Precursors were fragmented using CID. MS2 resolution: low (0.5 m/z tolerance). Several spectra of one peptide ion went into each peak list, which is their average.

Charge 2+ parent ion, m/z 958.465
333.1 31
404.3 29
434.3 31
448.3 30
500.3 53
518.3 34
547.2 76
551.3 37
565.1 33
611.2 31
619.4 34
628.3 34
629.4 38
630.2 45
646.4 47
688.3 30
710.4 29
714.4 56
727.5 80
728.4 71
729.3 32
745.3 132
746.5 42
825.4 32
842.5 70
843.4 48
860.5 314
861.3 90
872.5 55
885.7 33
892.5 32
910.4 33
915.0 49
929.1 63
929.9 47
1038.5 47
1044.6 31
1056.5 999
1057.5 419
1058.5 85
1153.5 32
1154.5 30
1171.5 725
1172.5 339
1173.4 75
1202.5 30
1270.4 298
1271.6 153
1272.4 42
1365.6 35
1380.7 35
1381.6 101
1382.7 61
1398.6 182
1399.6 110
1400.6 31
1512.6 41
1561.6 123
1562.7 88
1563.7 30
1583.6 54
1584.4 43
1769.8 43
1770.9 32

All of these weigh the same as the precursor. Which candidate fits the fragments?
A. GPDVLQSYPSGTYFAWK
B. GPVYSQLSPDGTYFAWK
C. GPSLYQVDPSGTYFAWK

Which one? C, GPSLYQVDPSGTYFAWK. Count the b and y ions that match: 14 for A, 15 for B and 21 for C.

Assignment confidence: 0.99
Ion assignments: {"y2": 333.1, "y3": 404.3, "y4": 551.3, "y5": 714.4, "y7": 872.5, "y9": 1056.5, "y10": 1171.5, "y11": 1270.4, "y12": 1398.6, "y13": 1561.6, "b5": 518.3, "b6": 646.4, "b7": 745.3, "b8": 860.5, "b10": 1044.6, "b12": 1202.5, "b13": 1365.6, "b14": 1512.6, "b15": 1583.6, "b16": 1769.8, "y9-H2O": 1038.5, "y10-H2O": 1153.5, "y12-H2O": 1380.7, "y12-NH3": 1381.6, "b5-H2O": 500.3, "b6-H2O": 628.3, "b6-NH3": 629.4, "b7-H2O": 727.5, "b8-H2O": 842.5, "y9 isotope": 1057.5, "y10 isotope": 1172.5, "y11 isotope": 1271.6, "y12-NH3 isotope": 1382.7, "y12 isotope": 1399.6, "y13 isotope": 1562.7, "b15 isotope": 1584.4, "b16 isotope": 1770.9}